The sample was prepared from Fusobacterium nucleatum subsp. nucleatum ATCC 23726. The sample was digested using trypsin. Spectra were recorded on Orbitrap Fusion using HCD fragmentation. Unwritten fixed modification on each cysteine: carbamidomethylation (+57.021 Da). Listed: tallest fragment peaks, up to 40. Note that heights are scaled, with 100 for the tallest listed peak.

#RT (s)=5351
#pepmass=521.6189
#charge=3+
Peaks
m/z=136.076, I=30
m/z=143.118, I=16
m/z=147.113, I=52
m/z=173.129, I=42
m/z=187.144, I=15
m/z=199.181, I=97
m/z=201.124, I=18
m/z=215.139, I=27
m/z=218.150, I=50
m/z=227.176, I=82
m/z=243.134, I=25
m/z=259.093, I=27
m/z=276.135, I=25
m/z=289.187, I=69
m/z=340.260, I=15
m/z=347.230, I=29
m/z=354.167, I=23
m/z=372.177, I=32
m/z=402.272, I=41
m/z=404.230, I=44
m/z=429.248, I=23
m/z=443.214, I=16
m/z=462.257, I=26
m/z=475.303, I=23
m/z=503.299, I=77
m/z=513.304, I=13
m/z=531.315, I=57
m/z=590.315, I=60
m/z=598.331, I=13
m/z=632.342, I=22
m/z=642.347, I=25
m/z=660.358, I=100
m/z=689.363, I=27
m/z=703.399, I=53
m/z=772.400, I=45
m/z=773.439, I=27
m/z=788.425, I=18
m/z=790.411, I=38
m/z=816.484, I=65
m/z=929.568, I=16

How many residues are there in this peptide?
A total of 15 residues.

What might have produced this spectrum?
KGFAVEGTLEEIAAK
Certainty: 0.99

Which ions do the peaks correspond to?
y1 147.113, int(TL-CO) 187.144, y2-NH3 201.124, int(TL) 215.139, y2 218.150, int(LE) 243.134, int(EE) 259.093, int(GFA) 276.135, y3 289.187, int(LEE-H2O) 354.167, int(LEE) 372.177, y4 402.272, b4 404.230, int(EEIA) 443.214, a5 475.303, b5 503.299, y5-H2O 513.304, y5 531.315, b6 632.342, y6-H2O 642.347, y6 660.358, b7 689.363, b8-H2O 772.400, y7 773.439, b8 790.411

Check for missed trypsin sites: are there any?
Count: 1. Location: after K1.

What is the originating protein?
Urocanate reductase (HMPREF0397_1462, D5RE27), residues 444 to 458.